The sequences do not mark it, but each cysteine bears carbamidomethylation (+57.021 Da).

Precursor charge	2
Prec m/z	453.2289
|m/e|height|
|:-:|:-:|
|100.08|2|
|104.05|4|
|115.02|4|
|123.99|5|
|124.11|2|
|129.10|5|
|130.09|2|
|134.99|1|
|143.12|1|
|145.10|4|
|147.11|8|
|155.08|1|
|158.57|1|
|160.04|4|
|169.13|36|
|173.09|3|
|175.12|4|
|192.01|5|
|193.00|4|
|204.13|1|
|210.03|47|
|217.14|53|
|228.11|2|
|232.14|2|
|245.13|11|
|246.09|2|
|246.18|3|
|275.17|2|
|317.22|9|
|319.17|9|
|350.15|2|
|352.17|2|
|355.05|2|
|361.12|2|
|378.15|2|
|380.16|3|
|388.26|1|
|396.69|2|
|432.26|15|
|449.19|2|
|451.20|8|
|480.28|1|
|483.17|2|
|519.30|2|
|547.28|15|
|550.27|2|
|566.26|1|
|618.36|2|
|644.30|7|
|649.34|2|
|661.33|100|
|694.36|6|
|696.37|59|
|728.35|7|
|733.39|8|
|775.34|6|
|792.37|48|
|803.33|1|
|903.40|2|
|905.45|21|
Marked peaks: 175.12 y1 +R, 232.14 y2 +G, 319.17 y3 +S, 432.26 y4 +L, 547.28 y5 +D, 661.33 y6 +N, 792.37 y7 +M, 396.69 y7^2+, 245.13 b2 +IM, 644.30 y6-NH3, 775.34 y7-NH3, 217.14 a2, 905.45 p, 246.09 internal-MN, 361.12 internal-MND, 104.05 M immonium
Candidate peptides: {"IMNDLSGR": "99%"}
Modified residues: none | Elemental formula: C36H64N12O13S | Error: -0.4 ppm | Intensity explained: 53% | From protein: Receptor expression-enhancing protein 6 (REEP6, Q96HR9) | Observed mass: 904.443 Da | Order not fixed by the main ion series: none

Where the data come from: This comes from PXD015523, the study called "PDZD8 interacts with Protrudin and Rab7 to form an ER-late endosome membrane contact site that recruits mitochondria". The origin of the sample is Homo sapiens. The sample: strain: HCT116; material: cells; treatment: DSP crosslinking; extract: immunoprecipitation, on-bead tryptic digest. The peptides come from proteins digested with trypsin. Instrument | Q Exactive Plus. Multiply charged fragments may be listed at their singly charged m/z, since the data were charge-deconvoluted.